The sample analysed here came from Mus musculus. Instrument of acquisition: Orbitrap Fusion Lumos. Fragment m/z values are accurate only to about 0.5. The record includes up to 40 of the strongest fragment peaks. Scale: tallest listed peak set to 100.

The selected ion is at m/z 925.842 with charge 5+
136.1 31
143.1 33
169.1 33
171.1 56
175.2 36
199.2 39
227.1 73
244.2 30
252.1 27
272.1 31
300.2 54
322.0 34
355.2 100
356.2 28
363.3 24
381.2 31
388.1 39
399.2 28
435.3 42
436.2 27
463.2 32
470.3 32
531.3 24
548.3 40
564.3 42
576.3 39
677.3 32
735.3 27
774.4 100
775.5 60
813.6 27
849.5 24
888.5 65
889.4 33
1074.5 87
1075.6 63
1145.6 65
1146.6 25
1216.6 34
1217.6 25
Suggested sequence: unassigned